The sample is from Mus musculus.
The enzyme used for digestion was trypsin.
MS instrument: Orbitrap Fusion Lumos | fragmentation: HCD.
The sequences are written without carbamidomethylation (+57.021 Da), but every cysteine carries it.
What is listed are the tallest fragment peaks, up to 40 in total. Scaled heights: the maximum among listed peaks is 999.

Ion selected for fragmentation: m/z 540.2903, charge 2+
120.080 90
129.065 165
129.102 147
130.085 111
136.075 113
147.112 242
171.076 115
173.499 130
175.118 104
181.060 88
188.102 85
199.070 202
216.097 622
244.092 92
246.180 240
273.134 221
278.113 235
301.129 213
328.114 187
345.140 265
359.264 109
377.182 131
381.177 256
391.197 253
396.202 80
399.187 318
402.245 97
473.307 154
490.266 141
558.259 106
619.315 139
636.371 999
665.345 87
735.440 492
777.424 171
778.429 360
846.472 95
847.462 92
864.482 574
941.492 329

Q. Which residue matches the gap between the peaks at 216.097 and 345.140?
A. A difference of 129.043 is observed; it matches glutamate (E), residue mass 129.043.

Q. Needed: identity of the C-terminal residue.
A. That is lysine (K).

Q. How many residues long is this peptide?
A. Length: 9 residues.

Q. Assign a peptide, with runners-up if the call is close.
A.
  TNEVYNLVK | 99%

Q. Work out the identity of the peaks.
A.
| m/z | ion |
|---|---|
| 147.11 | y1 |
| 246.18 | y2 |
| 359.26 | y3 |
| 473.31 | y4 |
| 636.37 | y5 |
| 735.44 | y6 |
| 864.48 | y7 |
| 216.10 | b2 |
| 345.14 | b3 |
| 129.10 | y1-H2O |
| 130.09 | y1-NH3 |
| 846.47 | y7-H2O |
| 847.46 | y7-NH3 |
| 199.07 | b2-NH3 |
| 328.11 | b3-NH3 |
| 188.10 | a2 |
| 244.09 | internal NE |
| 278.11 | internal YN |
| 377.18 | internal VYN |
| 391.20 | internal YNL |
| 490.27 | internal VYNL |
| 136.08 | imm. Y |

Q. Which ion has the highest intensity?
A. The signal at m/z 636.371 is annotated y5: the last 5 residues (YNLVK), charge 1+.

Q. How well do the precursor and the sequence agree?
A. Expected m/z 540.2902; deviation +0.2 ppm.